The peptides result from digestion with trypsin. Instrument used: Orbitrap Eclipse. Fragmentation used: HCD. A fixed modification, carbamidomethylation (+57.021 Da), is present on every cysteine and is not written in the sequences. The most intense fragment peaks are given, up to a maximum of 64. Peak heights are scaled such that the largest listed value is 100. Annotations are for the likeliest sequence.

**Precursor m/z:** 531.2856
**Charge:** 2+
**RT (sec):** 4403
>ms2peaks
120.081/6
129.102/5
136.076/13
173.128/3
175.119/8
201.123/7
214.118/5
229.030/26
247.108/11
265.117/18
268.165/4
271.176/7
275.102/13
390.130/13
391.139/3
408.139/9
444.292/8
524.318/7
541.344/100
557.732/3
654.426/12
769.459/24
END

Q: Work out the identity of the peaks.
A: {"y1+ +R": 175.119, "y4+ +GLV": 444.292, "y5+ +P": 541.344, "y5++": 271.176, "y6+ +I": 654.426, "y7+ +D": 769.459, "b3+ +EYD": 408.139, "y5-NH3+": 524.318, "b2-H2O+": 275.102, "b3-H2O+": 390.130, "a2+": 265.117, "int. IPG": 268.165, "imm Y": 136.076}

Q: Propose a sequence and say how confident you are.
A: EYDIPGLVR (confident, 99%)

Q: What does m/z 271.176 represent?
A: The ion y5++ gives the peak at m/z 271.176; it corresponds to the last 5 residues (PGLVR), charge 2+.